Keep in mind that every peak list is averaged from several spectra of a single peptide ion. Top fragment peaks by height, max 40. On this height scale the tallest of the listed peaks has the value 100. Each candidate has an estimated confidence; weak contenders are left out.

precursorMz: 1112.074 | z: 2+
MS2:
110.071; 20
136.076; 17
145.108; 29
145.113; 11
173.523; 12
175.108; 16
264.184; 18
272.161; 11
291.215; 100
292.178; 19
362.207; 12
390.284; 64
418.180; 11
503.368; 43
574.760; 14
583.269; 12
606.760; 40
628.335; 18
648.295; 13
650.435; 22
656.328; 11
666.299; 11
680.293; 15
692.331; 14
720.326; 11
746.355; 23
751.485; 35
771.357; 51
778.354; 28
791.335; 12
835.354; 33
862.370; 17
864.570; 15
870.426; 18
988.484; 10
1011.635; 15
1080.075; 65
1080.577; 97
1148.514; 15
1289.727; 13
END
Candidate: [iTRAQ4plex]-FM[Oxidation]SGHDVYDFITFLVK[iTRAQ4plex]
Match probability: 99%
Modified residues: an iTRAQ 4-plex tag on the N-terminus, oxidation on M2 and an iTRAQ 4-plex tag on K16; Chemical formula: C100[13C]6H155N21[15N]2O27S; Backbone bonds with an ion: 12 of 15; Order taken from the database: M2-G4, Y8-D9
Peaks accounted for: 110.071 H immonium, 136.076 Y immonium, 145.108 tag ion, 264.184 a1+, 291.215 y1+, 292.178 b1+, 362.207 int FIT, 390.284 y2+, 503.368 y3+, 583.269 b4+, 606.760 b9++, 650.435 y4+, 656.328 b5-CH4SO+, 680.293 b10++, 692.331 a5+, 720.326 b5+, 751.485 y5+, 771.357 b6-CH4SO+, 778.354 b12-H2O++, 835.354 b6+, 864.570 y6+, 870.426 b7-CH4SO+, 1011.635 y7+, 1080.075 precursor-CH4SO++, 1080.577 precursor-CH4SO++ M+1, 1148.514 b9-CH4SO+, 1289.727 y9+

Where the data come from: The sample originates from Plasmodium falciparum. Ion dissociation was performed by HCD.